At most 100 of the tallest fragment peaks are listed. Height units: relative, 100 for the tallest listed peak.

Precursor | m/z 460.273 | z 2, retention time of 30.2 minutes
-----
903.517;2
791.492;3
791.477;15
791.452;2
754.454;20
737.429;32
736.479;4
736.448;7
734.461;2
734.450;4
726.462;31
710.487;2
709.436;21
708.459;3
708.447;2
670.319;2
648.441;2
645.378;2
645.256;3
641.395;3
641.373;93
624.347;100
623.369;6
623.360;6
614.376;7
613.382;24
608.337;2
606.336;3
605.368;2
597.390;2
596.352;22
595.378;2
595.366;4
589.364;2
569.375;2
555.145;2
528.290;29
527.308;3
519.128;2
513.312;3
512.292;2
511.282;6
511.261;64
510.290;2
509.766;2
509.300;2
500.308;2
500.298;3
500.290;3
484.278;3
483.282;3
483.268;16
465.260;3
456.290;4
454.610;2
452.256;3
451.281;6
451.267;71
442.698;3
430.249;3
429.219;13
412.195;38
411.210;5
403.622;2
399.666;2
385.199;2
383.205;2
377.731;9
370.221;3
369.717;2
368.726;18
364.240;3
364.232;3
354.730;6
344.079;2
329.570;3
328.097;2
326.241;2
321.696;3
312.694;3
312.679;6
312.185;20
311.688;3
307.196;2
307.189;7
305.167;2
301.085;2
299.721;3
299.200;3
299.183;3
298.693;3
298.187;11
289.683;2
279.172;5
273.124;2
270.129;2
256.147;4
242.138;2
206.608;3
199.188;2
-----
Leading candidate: QGSRVLIF (almost certain)
Calculated mass: 918.5287 Da; Cleavages seen: 7 of 7; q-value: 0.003; Measured neutral mass: 918.531 Da; Order taken from the database: none
Explained peaks:
- 279.172: y2 +IF
- 734.461: y6
- 791.477: y7 +G
- 273.124: b3 +QGS
- 429.219: b4 +R
- 528.290: b5 +V
- 641.373: b6 +L
- 754.454: b7 +I
- 377.731: b7++
- 411.210: b4-H2O
- 412.195: b4-NH3
- 511.261: b5-NH3
- 623.360: b6-H2O
- 624.347: b6-NH3
- 312.185: b6-H2O++
- 312.679: b6-NH3++
- 736.448: b7-H2O
- 737.429: b7-NH3
- 368.726: b7-H2O++
- 500.290: a5
- 613.382: a6
- 726.462: a7
- 451.267: precursor-H2O++
- 326.241: int. VLI
- 456.290: int. SRVL

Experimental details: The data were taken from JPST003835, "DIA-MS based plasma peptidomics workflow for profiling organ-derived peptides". Organism of origin: Mus musculus. Experimental condition: material: plasma; extract: endogenous peptide extract. The peptides under study were measured in the absence of a protease digestion step. Instrument of acquisition: timsTOF HT.